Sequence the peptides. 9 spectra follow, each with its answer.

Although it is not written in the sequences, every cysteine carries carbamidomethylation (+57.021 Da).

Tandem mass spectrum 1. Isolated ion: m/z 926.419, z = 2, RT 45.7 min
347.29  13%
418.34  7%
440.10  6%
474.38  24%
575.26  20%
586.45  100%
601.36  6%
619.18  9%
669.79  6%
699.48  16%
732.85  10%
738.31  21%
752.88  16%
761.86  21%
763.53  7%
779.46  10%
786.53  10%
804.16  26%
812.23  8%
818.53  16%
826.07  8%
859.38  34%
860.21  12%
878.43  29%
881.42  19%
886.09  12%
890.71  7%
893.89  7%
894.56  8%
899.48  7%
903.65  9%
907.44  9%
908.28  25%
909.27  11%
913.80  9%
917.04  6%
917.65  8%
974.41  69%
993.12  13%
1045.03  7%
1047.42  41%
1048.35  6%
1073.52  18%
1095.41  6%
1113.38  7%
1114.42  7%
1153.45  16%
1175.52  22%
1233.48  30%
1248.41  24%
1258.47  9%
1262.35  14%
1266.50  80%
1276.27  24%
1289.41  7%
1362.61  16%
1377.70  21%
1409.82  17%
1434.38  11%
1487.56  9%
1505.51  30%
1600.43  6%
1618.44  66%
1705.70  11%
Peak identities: y3 347.29, y4 418.34, y6 586.45, y7 699.48, y8 859.38, y9 974.41, y10 1073.52, y11 1233.48, y12 1362.61, y13++ 761.86, y14++ 818.53, b5 619.18, b6 779.46, b7 878.43, b8 993.12, b9 1153.45, b10 1266.50, b12 1434.38, b13 1505.51, b14 1618.44, b15 1705.70, y13-H2O++ 752.88, b5-H2O 601.36, b10-H2O 1248.41, b13-H2O 1487.56, b14-H2O 1600.43, p-H2O++ 917.65
Suggested sequence: TDICECVDCLPAALSK
Posterior probability: 99%
Other candidates: none close
PTMs: only the fixed ones
Formula: C75H126N20O28S3
Backbone bonds with an ion: 13 of 15

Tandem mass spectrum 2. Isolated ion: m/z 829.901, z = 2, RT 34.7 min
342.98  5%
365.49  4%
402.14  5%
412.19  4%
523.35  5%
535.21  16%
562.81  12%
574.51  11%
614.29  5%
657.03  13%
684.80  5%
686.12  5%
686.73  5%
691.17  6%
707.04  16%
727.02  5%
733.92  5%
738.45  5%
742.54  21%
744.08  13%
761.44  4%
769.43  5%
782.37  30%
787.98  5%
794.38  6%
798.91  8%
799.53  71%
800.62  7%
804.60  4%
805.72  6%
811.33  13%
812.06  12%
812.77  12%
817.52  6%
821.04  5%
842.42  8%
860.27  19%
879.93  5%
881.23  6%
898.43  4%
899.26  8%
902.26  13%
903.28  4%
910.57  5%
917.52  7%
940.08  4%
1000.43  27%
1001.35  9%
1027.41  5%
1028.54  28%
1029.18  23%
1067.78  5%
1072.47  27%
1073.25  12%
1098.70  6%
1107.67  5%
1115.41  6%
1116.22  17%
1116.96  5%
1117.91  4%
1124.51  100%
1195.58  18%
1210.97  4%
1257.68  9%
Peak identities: y4 402.14, y6 574.51, y8 742.54, y9 799.53, y10 898.43, y12 1124.51, y12++ 562.81, y13 1195.58, y15++ 707.04, b5 535.21, b7 761.44, b8 860.27, b9 917.52, b13 1257.68, y9-NH3 782.37, y12-NH3 1107.67, b6-H2O 614.29, b8-H2O 842.42, p-H2O++ 821.04, y9 iso1 800.62
Suggested sequence: FVGCAPEVGPAGDGLGR
Posterior probability: 99%
Other candidates: none close
PTMs: only the fixed ones
Formula: C71H111N21O23S
Backbone bonds with an ion: 8 of 16

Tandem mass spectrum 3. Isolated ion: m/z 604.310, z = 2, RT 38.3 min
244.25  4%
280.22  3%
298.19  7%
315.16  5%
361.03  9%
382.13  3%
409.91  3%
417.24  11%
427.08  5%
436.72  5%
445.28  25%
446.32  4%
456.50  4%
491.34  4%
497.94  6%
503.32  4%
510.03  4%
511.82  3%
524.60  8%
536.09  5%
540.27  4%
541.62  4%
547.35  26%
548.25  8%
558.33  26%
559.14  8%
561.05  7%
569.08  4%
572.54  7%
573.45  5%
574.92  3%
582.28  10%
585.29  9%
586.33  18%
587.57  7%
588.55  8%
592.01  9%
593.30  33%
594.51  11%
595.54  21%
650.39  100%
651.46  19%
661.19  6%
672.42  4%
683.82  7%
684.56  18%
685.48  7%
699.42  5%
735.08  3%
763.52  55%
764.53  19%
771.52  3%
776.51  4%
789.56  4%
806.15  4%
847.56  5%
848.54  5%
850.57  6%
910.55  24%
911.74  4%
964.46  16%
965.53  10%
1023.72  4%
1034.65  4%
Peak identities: y5 593.30, y6 650.39, y7 763.52, y8 910.55, b3 298.19, b4 445.28, b5 558.33, b7 672.42, b8 771.52, b3-H2O 280.22, b5-H2O 540.27, a4 417.24, p-H2O++ 595.54, b4 iso1 446.32, b5 iso1 559.14, y6 iso1 651.46, y7 iso1 764.53, y8 iso1 911.74
Suggested sequence: SPLFIGGVM(ox)DR
Posterior probability: 99%
Other candidates: none close
PTMs: oxidation on M9
Formula: C53H86N14O16S
Backbone bonds with an ion: 6 of 10

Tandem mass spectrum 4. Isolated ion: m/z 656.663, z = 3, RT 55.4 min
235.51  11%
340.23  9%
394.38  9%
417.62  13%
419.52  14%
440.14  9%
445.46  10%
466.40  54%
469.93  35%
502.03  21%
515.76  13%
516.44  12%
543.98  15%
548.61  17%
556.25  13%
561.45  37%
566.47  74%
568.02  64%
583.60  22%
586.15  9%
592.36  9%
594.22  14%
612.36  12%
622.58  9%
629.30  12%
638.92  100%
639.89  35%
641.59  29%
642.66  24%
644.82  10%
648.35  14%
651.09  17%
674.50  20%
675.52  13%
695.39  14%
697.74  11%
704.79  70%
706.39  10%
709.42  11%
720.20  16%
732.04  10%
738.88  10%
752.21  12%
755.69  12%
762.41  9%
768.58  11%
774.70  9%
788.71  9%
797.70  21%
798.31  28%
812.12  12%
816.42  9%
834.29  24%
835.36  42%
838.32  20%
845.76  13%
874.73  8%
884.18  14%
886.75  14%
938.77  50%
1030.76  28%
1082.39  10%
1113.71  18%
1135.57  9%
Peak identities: y4 561.45, y5 674.50, y6++ 419.52, y7 938.77, y7++ 469.93, y9++ 568.02, b9 834.29, b10++ 466.40, b11 1030.76, b12++ 566.47, b14++ 704.79, b13-H2O++ 638.92, b15-H2O++ 788.71, b15++ or y14-H2O++ 797.70, p-H2O+++ 651.09
Suggested sequence: TTGPAADGYPVTYIWDIK
Posterior probability: 90%
Other candidates: none close
PTMs: none
Formula: C92H134N20O28
Backbone bonds with an ion: 6 of 17

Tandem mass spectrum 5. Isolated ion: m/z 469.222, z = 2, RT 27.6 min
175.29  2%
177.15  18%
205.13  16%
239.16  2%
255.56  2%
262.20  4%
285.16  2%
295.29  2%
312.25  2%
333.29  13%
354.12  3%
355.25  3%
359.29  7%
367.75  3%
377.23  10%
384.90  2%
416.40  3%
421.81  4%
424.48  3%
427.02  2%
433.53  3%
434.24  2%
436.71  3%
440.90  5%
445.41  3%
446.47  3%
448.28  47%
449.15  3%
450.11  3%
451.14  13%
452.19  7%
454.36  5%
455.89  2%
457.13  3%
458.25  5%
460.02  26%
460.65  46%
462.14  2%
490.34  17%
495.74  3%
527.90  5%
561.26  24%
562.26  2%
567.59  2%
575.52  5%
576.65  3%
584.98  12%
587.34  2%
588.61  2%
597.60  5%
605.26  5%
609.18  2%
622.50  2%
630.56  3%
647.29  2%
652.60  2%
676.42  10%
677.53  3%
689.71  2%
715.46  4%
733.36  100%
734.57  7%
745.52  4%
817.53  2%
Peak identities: y3 333.29, y4 448.28, y5 561.26, y6 676.42, y7 733.36, b2 205.13, b3 262.20, b4 377.23, b5 490.34, b6 605.26, y7-H2O 715.46, b4-H2O 359.29, b6-H2O 587.34, a2 177.15, p-H2O++ 460.65, y4 iso1 449.15, y5 iso1 562.26, y6 iso1 677.53
Suggested sequence: GFGDIDGTR
Posterior probability: 99%
Other candidates: none close
PTMs: none
Formula: C39H60N12O15
Backbone bonds with an ion: 5 of 8

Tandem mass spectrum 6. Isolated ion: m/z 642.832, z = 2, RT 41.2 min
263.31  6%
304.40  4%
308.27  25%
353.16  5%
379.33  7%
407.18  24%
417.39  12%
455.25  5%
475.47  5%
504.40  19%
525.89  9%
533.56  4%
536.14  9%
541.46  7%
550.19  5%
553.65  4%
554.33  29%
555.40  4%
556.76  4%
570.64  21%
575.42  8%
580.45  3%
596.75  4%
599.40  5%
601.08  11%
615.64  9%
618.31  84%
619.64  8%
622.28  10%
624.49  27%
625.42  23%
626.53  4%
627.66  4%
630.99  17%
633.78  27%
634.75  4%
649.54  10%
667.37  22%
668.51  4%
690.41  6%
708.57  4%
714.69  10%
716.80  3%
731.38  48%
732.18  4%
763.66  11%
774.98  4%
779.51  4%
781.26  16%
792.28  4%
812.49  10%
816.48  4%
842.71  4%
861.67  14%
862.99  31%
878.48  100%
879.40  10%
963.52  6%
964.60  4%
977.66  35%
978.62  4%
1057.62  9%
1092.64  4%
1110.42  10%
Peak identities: y3 417.39, y4 504.40, y5 618.31, y6 731.38, y7 878.48, y8 977.66, y10++ 599.40, b3 308.27, b4 407.18, b5 554.33, b6 667.37, b7 781.26, b10 1110.42, b5-H2O 536.14, b9-H2O 963.52, b10-H2O 1092.64, a4 379.33, p-H2O++ 633.78, b5 iso1 555.40, b6 iso1 668.51, y7 iso1 879.40, y8 iso1 978.62
Suggested sequence: SGYVFINSIER
Posterior probability: 99%
Other candidates: none close
PTMs: none
Formula: C58H89N15O18
Backbone bonds with an ion: 8 of 10

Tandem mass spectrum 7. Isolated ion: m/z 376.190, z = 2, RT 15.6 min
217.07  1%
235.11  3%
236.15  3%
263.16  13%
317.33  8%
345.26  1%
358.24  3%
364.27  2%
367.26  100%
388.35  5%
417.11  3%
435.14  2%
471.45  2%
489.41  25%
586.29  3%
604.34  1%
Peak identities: y3 317.33, y4 388.35, y5 489.41, b2 263.16, b3 364.27, y6-H2O 586.29, a2 235.11, p-H2O++ 367.26
Suggested sequence: FDTAAAR
Posterior probability: 99%
Other candidates: none close
PTMs: none
Formula: C32H50N10O11
Backbone bonds with an ion: 3 of 6

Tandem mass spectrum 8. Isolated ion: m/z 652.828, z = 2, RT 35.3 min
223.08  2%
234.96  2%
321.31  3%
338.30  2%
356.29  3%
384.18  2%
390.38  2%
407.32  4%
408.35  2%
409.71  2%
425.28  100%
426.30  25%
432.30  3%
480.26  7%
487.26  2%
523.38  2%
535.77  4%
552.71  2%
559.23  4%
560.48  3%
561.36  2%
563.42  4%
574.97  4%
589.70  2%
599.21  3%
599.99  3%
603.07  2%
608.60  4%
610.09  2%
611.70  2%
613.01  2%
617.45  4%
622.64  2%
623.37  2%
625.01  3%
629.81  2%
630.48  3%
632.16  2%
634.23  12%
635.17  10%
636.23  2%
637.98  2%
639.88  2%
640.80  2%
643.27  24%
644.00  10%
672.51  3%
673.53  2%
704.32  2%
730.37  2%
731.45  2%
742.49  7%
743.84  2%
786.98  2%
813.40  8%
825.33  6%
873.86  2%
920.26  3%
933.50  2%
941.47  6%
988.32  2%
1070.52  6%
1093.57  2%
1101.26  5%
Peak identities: y4 480.26, y5 643.27, y6 742.49, y7 813.40, y7++ 407.32, y8 941.47, y9 1070.52, y9++ 535.77, b7 825.33, a6 634.23, p-H2O++ 644.00
Suggested sequence: AYEQAVYYLGK
Posterior probability: 99%
Other candidates: none close
PTMs: none
Formula: C62H89N13O18
Backbone bonds with an ion: 6 of 10

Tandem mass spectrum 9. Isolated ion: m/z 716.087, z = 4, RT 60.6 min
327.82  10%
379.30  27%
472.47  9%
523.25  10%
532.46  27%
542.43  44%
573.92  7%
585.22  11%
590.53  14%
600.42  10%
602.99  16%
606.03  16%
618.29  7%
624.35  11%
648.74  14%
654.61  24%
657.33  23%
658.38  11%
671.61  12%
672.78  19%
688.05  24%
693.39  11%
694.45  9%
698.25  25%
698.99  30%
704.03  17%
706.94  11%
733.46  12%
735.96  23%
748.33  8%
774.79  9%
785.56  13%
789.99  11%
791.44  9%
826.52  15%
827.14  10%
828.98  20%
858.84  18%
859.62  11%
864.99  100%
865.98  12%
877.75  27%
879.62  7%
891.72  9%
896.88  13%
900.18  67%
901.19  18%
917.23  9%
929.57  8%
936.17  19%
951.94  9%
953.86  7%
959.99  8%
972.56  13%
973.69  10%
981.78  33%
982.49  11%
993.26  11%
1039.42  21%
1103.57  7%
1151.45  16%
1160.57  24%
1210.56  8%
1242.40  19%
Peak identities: y3 379.30, y4 542.43, y5 657.33, y6 785.56, y8++ 532.46, y9 1210.56, y9++ 606.03, y11++ 698.99, y21+++ 864.99, b11++ 602.99, b13++ 733.46, b15++ 826.52, b16++ 900.18, b17++ 981.78, b20++ 1160.57, b21++ 1242.40, y23-H2O+++ 929.57, y5 iso1 658.38
Suggested sequence: GVLPETHLPLFM(ox)NDAFYDQDYFGR
Posterior probability: 90%
Other candidates: none close
PTMs: oxidation on M12
Formula: C132H185N31O39S
Backbone bonds with an ion: 10 of 23

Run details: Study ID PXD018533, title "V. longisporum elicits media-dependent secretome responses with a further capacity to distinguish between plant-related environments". Sample species: Verticillium longisporum. Recorded for this sample: strain: Vl43; material: culture supernatant (exoproteome); medium: simulated xylem medium; time: 4 days in test medium after 4 days pre-culture. Protein digestion was performed with trypsin. Instrument used: LTQ Orbitrap Velos. Fragmentation used: CID. Fragments were measured at unit resolution, so match them within 0.5 m/z.